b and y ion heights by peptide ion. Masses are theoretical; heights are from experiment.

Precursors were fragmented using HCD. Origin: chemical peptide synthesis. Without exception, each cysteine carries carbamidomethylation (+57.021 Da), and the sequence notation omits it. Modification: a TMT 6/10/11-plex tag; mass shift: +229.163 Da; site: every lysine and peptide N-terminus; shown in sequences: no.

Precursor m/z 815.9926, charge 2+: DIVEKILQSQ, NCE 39
147.076 14 y1
234.108 12 y2
345.197 100 b1
362.167 2 y3
458.281 51 b2
522.329 81 b5 2+
557.350 40 b3
578.871 62 b6 2+
635.413 43 b7 2+
686.392 36 b4
699.442 47 b8 2+
742.958 8 b9 2+
945.593 7 y6
1043.650 10 b5
1074.636 6 y7
1156.734 4 b6
1173.704 3 y8
1286.788 4 y9

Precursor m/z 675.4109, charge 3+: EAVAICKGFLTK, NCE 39
359.213 98 b1
376.276 72 y1
430.250 100 b2
477.323 66 y2
529.318 91 b3
576.381 22 y6 2+
590.407 42 y3
600.355 98 b4
615.868 33 b7 2+
644.378 36 b8 2+
656.397 63 y7 2+
712.939 31 y8 2+
713.440 72 b5
717.913 49 b9 2+
737.476 25 y4
748.457 63 y9 2+
774.455 33 b10 2+
794.497 66 y5
797.991 33 y10 2+
824.978 18 b11 2+
833.510 51 y11 2+
873.470 15 b6
1151.755 4 y6
1311.786 6 y7

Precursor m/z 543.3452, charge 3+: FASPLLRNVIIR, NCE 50
175.119 100 y1
288.203 12 y2
377.239 43 b1
401.287 10 y3
448.276 57 b2
500.355 9 y4
507.819 22 b7 2+
535.308 100 b3
547.364 2 y9 2+
564.840 17 b8 2+
614.398 17 y5
626.398 2 y11 2+
632.361 3 b4
745.445 21 b5
858.529 5 b6

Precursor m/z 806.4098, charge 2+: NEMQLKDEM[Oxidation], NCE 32
344.213 14 b1
473.256 21 b2
601.852 21 b6 2+
604.296 14 b3
659.365 100 b7 2+
723.887 50 b8 2+
732.355 29 b4
845.439 14 b5

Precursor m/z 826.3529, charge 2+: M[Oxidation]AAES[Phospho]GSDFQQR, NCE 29
175.119 25 y1
303.178 6 y2
377.206 21 b1
431.236 8 y3
448.243 9 b2
519.280 11 b3
578.305 100 y4
648.322 12 b4
693.331 14 y5
780.363 9 y6
837.385 53 y7
1074.401 15 b8
1204.463 8 y10
1275.500 7 y11

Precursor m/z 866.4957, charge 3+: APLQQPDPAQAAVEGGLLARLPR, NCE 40
175.119 9 y1
272.172 9 y2
301.207 39 b1
385.256 5 y3
398.260 6 b2
476.806 9 y9 2+
511.344 21 b3
541.327 2 y10 2+
612.394 2 y5
626.380 3 y12 2+
639.403 30 b4
661.899 5 y13 2+
725.928 3 y14 2+
761.447 2 y15 2+
767.461 34 b5
809.973 100 y16 2+
867.487 3 y17 2+
916.013 7 y18 2+
952.605 11 y9
979.541 29 b7
1081.648 8 y10
1147.631 4 b9
1149.140 7 y22 2+
1251.753 5 y12
1322.790 5 y13
1618.939 4 y16